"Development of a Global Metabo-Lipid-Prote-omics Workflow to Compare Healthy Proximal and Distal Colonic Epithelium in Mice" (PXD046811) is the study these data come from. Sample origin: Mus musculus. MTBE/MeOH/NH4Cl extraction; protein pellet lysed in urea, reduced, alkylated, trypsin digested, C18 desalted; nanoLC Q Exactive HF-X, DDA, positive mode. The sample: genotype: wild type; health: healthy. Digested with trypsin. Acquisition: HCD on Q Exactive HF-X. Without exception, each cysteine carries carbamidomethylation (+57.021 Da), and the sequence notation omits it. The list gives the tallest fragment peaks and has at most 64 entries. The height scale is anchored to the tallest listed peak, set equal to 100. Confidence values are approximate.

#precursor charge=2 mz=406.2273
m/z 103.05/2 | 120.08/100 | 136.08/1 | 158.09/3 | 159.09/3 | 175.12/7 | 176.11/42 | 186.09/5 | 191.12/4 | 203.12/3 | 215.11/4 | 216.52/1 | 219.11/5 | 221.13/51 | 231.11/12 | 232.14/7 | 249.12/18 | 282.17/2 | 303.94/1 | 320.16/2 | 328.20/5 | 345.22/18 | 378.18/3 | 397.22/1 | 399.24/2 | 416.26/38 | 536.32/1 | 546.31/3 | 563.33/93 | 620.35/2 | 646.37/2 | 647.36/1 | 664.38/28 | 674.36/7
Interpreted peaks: {"175.12": "y1", "232.14": "y2", "345.22": "y3", "416.26": "y4", "563.33": "y5", "282.17": "y5(2+)", "664.38": "y6", "249.12": "b2", "158.09": "y1-17", "215.11": "y2-17", "328.20": "y3-17", "399.24": "y4-17", "546.31": "y5-17", "646.37": "y6-18", "231.11": "b2-18", "378.18": "b3-18", "221.13": "a2", "397.22": "parent-18(2+)", "191.12": "int FA-28", "219.11": "int FA", "320.16": "int TFA", "120.08": "immonium F"}
Candidate: FTFALGR
Est. probability: 0.99
Formula: C39H58N10O9
Calculated mass: 810.4388 Da
Precursor mass error: +1.5 ppm
Matched intensity: 85%
Bond coverage: 6 of 6
Protein: Cadherin-17 (Cdh17, Q9R100)
Location: 702-708
Organism: Mus musculus